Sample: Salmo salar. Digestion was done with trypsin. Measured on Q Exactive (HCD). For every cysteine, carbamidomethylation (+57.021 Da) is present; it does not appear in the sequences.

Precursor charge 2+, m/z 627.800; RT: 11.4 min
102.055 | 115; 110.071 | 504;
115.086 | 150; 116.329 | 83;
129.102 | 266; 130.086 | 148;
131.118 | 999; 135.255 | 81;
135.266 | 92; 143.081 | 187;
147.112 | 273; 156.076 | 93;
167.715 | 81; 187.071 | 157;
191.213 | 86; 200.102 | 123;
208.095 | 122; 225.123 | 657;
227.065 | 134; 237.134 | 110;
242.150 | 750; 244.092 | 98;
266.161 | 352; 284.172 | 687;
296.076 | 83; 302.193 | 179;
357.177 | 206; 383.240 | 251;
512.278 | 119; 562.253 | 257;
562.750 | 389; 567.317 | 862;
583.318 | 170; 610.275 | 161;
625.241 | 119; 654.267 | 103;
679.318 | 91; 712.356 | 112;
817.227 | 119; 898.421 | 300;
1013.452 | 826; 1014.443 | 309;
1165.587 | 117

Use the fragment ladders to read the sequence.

From precursor m/z 627.800 and charge 2+, the neutral mass comes to 1253.585 Da.

The y-ion series, read from the C-terminus, with a start of 19.018 (water plus a proton):
y1 147.112: +128.094 = K
y2 284.172: +137.060 = H
y3 383.240: +99.068 = V
y4 512.278: +129.038 = E
y5 583.318: +71.040 = A
y6 712.356: +129.038 = E
y ion 898.421: +186.065 = a gap that may be W, or A + D, or E + G (this step gives no order)
y ion 1013.452: +115.031 = D
Last y -> MH+ (whole peptide): 241.14 = a gap that may be L/I + Q (this step gives no order)

Reading from the N-terminal end, the b series starts at a proton (1.007):
b2 242.150: +241.143 = a gap that may be L/I + Q (this step gives no order)
b3 357.177: +115.027 = D

So far the sequence reads (241.143 Da)D(186.065 Da)EAEVHK, with masses in place of the unread parts.

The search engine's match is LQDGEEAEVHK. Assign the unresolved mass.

LQ accounts for the 241.143 gap (calc. 241.143).
GE accounts for the 186.065 gap (calc. 186.064).
Peptide mass: 1253.589 Da (calculated).

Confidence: very strong
Assigned peaks: 147.112 [y1 +K]; 284.172 [y2 +H]; 383.240 [y3 +V]; 512.278 [y4 +E]; 583.318 [y5 +A]; 712.356 [y6 +E]; 898.421 [y8 +GE]; 1013.452 [y9 +D]; 242.150 [b2 +LQ]; 357.177 [b3 +D]; 129.102 [y1-H2O]; 130.086 [y1-NH3]; 266.161 [y2-H2O]; 562.253 [y10-H2O++]; 562.750 [y10-NH3++]; 225.123 [b2-NH3]; 654.267 [b6-H2O]; 187.071 [int. GE]; 237.134 [int. VH]; 244.092 [int. QD]; 102.055 [imm(E)]; 110.071 [imm(H)]